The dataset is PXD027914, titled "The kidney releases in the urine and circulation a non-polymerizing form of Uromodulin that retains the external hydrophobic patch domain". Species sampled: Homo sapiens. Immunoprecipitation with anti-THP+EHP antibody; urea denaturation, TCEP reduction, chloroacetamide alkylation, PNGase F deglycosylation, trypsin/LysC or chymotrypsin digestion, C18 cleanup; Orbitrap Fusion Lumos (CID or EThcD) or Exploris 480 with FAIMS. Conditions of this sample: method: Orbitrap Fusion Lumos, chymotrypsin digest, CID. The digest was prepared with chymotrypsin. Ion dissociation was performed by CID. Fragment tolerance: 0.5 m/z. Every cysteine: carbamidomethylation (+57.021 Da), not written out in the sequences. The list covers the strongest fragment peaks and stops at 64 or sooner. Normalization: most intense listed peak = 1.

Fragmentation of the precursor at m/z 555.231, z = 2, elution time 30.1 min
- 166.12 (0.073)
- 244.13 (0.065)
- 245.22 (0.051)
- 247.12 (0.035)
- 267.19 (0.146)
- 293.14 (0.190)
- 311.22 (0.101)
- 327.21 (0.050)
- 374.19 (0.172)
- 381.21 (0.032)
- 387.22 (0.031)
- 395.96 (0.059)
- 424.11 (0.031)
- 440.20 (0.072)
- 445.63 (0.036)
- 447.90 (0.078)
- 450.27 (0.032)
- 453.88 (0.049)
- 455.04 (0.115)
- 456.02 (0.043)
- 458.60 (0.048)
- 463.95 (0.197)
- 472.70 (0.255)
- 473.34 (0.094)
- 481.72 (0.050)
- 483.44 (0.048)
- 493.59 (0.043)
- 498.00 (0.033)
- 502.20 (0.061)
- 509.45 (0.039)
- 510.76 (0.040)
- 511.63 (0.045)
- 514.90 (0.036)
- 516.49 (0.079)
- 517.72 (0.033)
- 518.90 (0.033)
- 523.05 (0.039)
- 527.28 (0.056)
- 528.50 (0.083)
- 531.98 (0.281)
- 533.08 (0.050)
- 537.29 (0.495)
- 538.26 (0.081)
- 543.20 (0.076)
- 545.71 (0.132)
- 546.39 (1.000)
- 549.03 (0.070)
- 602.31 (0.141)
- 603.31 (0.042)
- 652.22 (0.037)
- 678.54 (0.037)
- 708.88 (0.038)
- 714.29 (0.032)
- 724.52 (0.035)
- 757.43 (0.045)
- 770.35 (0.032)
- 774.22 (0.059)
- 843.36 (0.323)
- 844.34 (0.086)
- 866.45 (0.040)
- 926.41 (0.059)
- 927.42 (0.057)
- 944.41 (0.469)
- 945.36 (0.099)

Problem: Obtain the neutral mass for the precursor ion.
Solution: M = (m/z − 1.00728) × 2 = 1108.447 Da.

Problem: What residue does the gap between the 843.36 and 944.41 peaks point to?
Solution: The distance between the peaks is 101.05, which fits the residue mass of threonine (T), 101.05.

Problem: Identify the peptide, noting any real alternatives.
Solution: AFHDNEETF, 0.98

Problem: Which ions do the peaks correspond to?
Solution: [(166.12, "y1"), (267.19, "y2"), (293.14, "b5++"), (472.70, "b8++"), (546.39, "prec-H2O++"), (714.29, "b6"), (843.36, "b7"), (844.34, "b7 isotope"), (926.41, "b8-H2O"), (944.41, "b8"), (945.36, "b8 isotope")]

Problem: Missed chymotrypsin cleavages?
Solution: 1; cleavage was missed after F2.

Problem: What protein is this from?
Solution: Albumin (ALB, P02768), residues 150 to 158.

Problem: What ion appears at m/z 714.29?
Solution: Assignment for m/z 714.29: b6, i.e. the first 6 residues (AFHDNE), charge 1+.